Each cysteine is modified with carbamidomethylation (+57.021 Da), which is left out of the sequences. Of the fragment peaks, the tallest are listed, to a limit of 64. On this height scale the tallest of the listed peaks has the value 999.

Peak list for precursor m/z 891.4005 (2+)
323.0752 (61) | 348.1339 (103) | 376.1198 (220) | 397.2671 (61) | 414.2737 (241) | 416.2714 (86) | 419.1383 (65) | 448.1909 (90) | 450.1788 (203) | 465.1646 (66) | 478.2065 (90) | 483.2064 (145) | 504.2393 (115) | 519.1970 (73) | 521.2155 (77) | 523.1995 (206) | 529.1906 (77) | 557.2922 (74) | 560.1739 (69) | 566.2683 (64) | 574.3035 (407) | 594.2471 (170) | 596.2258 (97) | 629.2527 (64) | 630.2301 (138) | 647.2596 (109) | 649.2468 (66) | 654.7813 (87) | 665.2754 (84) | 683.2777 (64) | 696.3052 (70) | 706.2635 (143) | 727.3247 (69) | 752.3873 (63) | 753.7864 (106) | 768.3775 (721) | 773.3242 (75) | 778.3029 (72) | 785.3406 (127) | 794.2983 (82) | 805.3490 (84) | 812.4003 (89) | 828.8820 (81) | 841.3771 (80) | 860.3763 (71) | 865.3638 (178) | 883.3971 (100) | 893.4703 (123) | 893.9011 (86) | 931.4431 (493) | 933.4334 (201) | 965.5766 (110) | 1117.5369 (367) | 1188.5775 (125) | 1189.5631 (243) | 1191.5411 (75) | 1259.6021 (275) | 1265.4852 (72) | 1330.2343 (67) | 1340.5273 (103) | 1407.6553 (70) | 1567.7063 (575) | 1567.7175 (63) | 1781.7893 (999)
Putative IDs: {"SQCFAAWYGHCPGLK": "99%"}
PTMs: only the fixed ones
Elemental formula: C80H112N22O21S2
Intensity explained: 42%
Bond coverage: 7 of 14
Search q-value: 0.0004
From protein: Pyruvate dehydrogenase E1 component subunit beta, mitochondrial (Pdhb, Q9D051)
Species: Mus musculus
Precursor neutral mass: 1780.786 Da
Termini: one end was not made by the enzyme
Residues the ladder does not order: S1-F4, G9-H10, P12-K15
Ion assignments: a_3+ 348.1339; y_4+ 414.2737; b_4+ 523.1995; y_5+ 574.3035; b_6-H2O+ 647.2596; b_6+ 665.2754; y_7+ 768.3775; y_8+ 931.4431; y_9+ 1117.5369; y_10+ 1188.5775; y_11+ 1259.6021; parent+ 1781.7893

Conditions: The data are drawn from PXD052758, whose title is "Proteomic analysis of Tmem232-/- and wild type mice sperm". Source species: Mus musculus. Sample conditions: material: sperm from caudal epididymis; time: 8 weeks old; multiplexed genotypes: Tmem232 knockout and wild type. The enzyme used for digestion was trypsin. Instrument | timsTOF Pro. Peaks come from MaxQuant's processed lists, in which most multiply charged fragments are given as 1+.